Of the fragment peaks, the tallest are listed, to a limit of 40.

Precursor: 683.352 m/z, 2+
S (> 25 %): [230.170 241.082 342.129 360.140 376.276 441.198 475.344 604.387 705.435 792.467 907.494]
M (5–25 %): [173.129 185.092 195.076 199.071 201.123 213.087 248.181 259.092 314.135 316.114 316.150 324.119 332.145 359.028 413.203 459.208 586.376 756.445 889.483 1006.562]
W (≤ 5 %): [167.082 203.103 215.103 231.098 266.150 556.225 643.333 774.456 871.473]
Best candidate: [Acetyl]-SETVDSTEVK[TMT6plex], probability 99%
Modified residues: acetylation on the N-terminus and a TMT 6/10/11-plex tag on K10
Chemical formula: C54[13C]4H97N12[15N]O24
Explained intensity: 84%
Protein's organism: Drosophila melanogaster
Neutral mass: 1364.689 Da
Peak assignments:
- 376.28: y1
- 475.34: y2
- 604.39: y3
- 705.44: y4
- 792.47: y5
- 907.49: y6
- 1006.56: y7
- 259.09: b2
- 360.14: b3
- 459.21: b4
- 586.38: y3-H2O
- 774.46: y5-H2O
- 889.48: y6-H2O
- 241.08: b2-H2O
- 342.13: b3-H2O
- 441.20: b4-H2O
- 556.23: b5-H2O
- 231.10: a2
- 332.15: a3
- 173.13: int TV-CO
- 201.12: int TV
- 215.10: int VD
- 316.15: int TVD
- 230.17: whole tag

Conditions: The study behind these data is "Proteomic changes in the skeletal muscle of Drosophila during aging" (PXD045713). The sample was sourced from Drosophila melanogaster. Conditions of this sample: run type: fraction series; strain: w1118; material: thorax (skeletal muscle), male; mixed conditions: age 1 week and 8 weeks; fraction: 14. Proteins were subjected to digestion with trypsin. Fragmentation was carried out by HCD, with Orbitrap Fusion as the instrument.